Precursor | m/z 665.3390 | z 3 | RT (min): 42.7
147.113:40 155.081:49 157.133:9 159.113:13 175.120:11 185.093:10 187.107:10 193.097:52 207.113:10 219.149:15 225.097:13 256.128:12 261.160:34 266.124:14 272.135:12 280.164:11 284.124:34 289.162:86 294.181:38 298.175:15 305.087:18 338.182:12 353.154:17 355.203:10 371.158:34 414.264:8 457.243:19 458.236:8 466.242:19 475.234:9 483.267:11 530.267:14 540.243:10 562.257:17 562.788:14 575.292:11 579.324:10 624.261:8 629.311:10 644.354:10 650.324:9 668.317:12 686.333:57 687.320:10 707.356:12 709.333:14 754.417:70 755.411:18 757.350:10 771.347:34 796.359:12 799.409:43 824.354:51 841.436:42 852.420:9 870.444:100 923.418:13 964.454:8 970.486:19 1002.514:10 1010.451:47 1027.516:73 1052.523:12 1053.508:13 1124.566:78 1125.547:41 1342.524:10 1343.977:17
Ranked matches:
  GYLSHQLAPGESPSLYFK 0.99
PTMs: none
Theoretical neutral mass: 1992.9945 Da
Error: +0.3 ppm
Cleavages seen: 10 of 17
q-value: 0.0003
Species: Sordaria macrospora
Observed mass: 1992.995 Da
Residues whose order the peaks leave open: G1-Q6, P13-L15
Marked peaks:
147.113 → y1
155.081 → internal-PG
185.093 → internal-SP
193.097 → a2
225.097 → internal-SH
266.124 → internal-HQ
280.164 → internal-PSL-H2O
284.124 → internal-PGE
294.181 → y2
298.175 → internal-PSL
338.182 → internal-LSH
353.154 → internal-SHQ
371.158 → internal-PGES
457.243 → y3
466.242 → internal-LSHQ
562.788 → y10²⁺
668.317 → b6-H2O
686.333 → b6
754.417 → y6
799.409 → b7
841.436 → y7
852.420 → b8-H2O
870.444 → b8
970.486 → y8
1027.516 → y9
1124.566 → y10

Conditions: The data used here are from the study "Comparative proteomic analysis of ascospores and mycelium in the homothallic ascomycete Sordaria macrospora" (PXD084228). Source organism: Sordaria macrospora. Conditions of this sample: genotype: wild type; medium: SWG medium. Digestion of the proteins employed trypsin. MS2 spectra: HCD, acquired on Q Exactive HF.